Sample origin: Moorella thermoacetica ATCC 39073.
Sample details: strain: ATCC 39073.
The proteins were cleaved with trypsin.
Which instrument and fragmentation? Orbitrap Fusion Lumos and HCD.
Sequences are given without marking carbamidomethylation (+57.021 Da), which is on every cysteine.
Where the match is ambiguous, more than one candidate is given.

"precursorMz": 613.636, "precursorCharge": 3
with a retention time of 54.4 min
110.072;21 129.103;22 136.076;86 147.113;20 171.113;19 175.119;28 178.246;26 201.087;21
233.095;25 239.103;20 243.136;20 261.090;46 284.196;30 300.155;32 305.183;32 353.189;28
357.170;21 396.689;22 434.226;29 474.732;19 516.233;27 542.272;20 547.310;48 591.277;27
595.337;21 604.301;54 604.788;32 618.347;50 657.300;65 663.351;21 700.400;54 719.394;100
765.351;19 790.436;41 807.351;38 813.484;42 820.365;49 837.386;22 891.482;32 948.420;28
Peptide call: GAYHIDYQTATAIESAK
P(correct): 0.99
Modifications: none; Chemical formula: C81H123N21O28; Calculated mass: 1837.8846 Da; Cleavages seen: 11 of 16; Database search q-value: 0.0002; Protein: Carbon monoxide dehydrogenase/acetyl-CoA synthase subunit beta (P27989); Specificity: one end was not made by the enzyme
Interpreted peaks:
- y7, 719.394
- imm(Y), 136.076
- b6, 657.300
- y6, 618.347
- b7, 820.365
- y5, 547.310
- y8, 790.436
- y9, 891.482
- y3, 305.183
- y4, 434.226
- b8, 948.420
- b9-H2O++, 516.233
- y1-H2O, 129.103
- imm(H), 110.072
- int IE, 243.136
- y1, 147.113
- b5, 542.272